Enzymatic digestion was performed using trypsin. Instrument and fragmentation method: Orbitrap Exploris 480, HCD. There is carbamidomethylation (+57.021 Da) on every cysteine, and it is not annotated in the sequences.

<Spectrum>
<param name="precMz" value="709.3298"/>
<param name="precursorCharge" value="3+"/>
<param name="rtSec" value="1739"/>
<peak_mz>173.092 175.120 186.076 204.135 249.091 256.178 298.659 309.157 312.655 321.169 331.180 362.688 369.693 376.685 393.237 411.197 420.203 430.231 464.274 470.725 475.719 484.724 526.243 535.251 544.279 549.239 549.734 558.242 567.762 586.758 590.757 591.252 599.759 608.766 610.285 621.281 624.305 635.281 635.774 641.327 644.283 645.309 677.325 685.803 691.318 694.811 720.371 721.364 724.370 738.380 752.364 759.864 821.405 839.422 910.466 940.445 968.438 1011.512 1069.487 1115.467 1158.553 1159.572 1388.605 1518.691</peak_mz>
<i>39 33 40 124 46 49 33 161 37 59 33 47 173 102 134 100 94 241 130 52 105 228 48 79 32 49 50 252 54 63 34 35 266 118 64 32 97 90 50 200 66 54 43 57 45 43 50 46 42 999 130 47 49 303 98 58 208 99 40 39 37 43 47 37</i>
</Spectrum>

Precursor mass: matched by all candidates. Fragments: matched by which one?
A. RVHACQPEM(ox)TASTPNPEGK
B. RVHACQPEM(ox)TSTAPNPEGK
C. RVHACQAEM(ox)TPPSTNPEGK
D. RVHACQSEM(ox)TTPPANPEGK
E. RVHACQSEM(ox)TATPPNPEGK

Answer: E
Match counts for b and y ions: 12 for A, 12 for B, 11 for C, 19 for D and 27 for E.

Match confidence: almost certain
Assigned peaks:
738.380,y7
839.422,y8
599.759,b10-H2O++
558.242,b9++
430.231,y4
484.724,b8++
968.438,b8
641.327,y6
369.693,y7++
309.157,internal-PPN
393.237,b3
464.274,b4
752.364,b6
204.135,y2
608.766,b10++
475.719,b8-H2O++
376.685,b6++
411.197,b7-H2O++
1011.512,y10
910.466,y9
624.305,b5
420.203,b7++
635.281,b11-H2O++
535.251,internal-PPNPE
644.283,b11++
321.169,y6++
940.445,a8
685.803,b12-H2O++
549.734,b9-NH3++
635.774,b11-NH3++
720.371,y7-H2O
549.239,b9-H2O++
256.178,b2
1388.605,b12
249.091,internal-M(ox)T
694.811,b12++
724.370,a6
1115.467,b9
173.092,internal-TA
312.655,b5++
1158.553,y11
544.279,y5